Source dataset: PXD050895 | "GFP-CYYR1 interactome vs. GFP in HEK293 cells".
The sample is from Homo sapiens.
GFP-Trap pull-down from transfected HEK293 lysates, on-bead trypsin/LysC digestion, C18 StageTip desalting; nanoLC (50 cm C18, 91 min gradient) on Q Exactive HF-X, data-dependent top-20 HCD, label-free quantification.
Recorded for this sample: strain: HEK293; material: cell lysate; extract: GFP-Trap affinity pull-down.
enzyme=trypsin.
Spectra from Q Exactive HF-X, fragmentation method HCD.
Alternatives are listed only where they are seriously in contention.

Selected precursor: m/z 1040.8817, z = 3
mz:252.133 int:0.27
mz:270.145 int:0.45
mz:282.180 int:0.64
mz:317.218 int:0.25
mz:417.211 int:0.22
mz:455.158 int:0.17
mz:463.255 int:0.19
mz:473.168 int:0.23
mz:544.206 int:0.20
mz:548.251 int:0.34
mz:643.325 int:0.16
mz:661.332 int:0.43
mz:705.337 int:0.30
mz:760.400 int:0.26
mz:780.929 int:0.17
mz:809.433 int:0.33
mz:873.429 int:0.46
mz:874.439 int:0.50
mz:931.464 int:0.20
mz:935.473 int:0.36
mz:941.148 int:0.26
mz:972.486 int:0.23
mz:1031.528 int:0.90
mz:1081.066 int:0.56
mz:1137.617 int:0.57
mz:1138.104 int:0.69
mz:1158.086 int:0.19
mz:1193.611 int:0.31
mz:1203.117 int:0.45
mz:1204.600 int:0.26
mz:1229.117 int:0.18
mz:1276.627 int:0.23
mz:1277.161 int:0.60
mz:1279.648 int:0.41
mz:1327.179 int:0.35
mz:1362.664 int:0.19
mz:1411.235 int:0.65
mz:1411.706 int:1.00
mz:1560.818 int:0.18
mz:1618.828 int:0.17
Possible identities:
1. LSVPATFMLVSLDEGPGPPIKYQYAELGK 90%
Molecular formula: C145H226N32O42S | Calculated monoisotopic mass: 3119.6253 Da | Error: -0.7 ppm | Share of listed intensity explained: 47% | Bond coverage: 10 of 28 | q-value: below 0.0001 | Protein: Ubiquitin carboxyl-terminal hydrolase 9X (USP9X, Q93008) | Neutral mass: 3119.623 Da | Residues whose order the peaks leave open: L1-V3, P4-A5, T6-F7, S11-L12, D13-E14, P16-E26, L27-K29
Identified fragments:
252.133	internal PGP
270.145	internal PAT
282.180	b3-18
317.218	y3
417.211	internal PATF
548.251	internal PATFM
780.929	y14^2
809.433	y15^2
931.464	y17^2
941.148	y26^3
1031.528	y19^2
1081.066	y20^2
1137.617	y21^2
1203.117	y22^2
1327.179	y24^2
1411.235	y26^2
1560.818	b15